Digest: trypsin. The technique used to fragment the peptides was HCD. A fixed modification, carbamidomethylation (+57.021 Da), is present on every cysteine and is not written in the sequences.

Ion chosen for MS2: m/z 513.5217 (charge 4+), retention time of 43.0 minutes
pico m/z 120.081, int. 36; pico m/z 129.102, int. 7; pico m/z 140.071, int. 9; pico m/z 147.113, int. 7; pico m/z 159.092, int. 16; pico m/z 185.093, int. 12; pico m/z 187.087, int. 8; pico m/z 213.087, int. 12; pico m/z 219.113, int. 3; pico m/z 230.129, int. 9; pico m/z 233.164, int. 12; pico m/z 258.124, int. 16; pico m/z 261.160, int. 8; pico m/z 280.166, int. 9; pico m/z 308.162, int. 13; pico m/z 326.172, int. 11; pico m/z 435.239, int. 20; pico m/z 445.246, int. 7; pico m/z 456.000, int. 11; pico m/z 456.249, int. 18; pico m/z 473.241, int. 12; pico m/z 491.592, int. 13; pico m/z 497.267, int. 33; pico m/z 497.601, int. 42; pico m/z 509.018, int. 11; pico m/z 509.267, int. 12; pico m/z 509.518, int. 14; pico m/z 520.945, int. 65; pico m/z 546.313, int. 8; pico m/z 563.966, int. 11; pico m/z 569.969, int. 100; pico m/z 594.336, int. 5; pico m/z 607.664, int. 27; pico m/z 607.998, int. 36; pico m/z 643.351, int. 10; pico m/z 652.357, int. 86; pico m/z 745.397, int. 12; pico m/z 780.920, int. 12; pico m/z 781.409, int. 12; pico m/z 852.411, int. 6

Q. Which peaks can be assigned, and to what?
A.
ion	m/z
imm(F)	120.081
y1-H2O	129.102
y1	147.113
imm(W)	159.092
b2-H2O	213.087
int FA	219.113
int AW-CO	230.129
int LF-CO	233.164
int AW	258.124
int LF	261.160
b3-H2O	326.172
y11+++	435.239
y15++++	456.000
y15++++ 13C	456.249
b12+++	473.241
y12+++	497.267
y12+++ 13C	497.601
prec-H2O++++	509.018
prec-NH3++++	509.267
prec-NH3++++ 13C	509.518
y13+++	520.945
y9++	546.313
y14+++	569.969
y15+++	607.664
y15+++ 13C	607.998
y11-H2O++	643.351
y11++	652.357
y12++	745.397
y13++	780.920

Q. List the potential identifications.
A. ETLFAWPDKKSNEMVKK
P(correct): 99%
Competing matches: none